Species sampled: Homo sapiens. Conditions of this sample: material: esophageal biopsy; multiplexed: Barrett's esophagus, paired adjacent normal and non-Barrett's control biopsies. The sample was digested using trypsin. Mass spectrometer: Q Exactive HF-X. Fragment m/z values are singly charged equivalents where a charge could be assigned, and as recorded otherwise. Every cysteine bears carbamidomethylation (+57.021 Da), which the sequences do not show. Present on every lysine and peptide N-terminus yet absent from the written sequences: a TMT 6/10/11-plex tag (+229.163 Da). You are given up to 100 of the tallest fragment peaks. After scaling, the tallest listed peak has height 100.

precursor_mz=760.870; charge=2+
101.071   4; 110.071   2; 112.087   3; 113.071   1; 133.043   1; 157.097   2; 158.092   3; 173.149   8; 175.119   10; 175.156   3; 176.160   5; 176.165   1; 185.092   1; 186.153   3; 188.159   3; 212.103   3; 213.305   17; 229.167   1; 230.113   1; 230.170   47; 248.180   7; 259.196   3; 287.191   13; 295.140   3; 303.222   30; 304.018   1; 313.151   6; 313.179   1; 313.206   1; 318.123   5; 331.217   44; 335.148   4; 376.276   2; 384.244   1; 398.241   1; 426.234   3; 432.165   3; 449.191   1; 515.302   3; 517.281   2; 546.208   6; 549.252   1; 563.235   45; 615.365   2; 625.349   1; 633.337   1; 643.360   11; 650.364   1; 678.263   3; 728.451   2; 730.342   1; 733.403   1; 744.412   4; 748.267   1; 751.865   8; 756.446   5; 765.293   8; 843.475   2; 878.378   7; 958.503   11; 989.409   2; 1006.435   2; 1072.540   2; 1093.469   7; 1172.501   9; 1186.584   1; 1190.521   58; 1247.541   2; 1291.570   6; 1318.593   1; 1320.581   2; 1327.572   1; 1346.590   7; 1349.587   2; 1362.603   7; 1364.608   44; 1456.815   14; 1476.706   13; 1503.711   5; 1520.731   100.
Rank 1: TPSQLSDNNCR - 0.99
Calculated monoisotopic mass: 1519.7252 Da | Share of listed intensity explained: 70% | Protein match: Vacuolar protein sorting-associated protein 26B (VPS26B, Q4G0F5) | Precursor neutral mass: 1519.725 Da | Stretches of unproven order: none
Peaks accounted for: 101.07 Q immonium, 112.09 R-NH3 immonium, 133.04 C(cam) immonium, 157.10 internal-PS-CO, 158.09 y1-NH3+, 175.12 y1+, 185.09 internal-PS, 230.17 intact tag, 295.14 internal-PSQ-H2O, 303.22 a1+, 313.15 internal-PSQ, 318.12 y2-NH3+, 331.22 b1+, 335.15 y2+, 426.23 internal-PSQL, 432.17 y3-NH3+, 449.19 y3+, 515.30 b3+, 546.21 y4-NH3+, 563.24 y4+, 615.37 a4+, 625.35 b4-H2O+, 643.36 b4+, 678.26 y5+, 728.45 a5+, 748.27 y6-NH3+, 751.87 precursor-H2O++, 756.45 b5+, 765.29 y6+, 843.48 b6+, 878.38 y7+, 958.50 b7+, 989.41 y8-NH3+, 1006.44 y8+, 1072.54 b8+, 1093.47 y9+, 1172.50 y10-H2O+, 1186.58 b9+, 1190.52 y10+, 1520.73 precursor+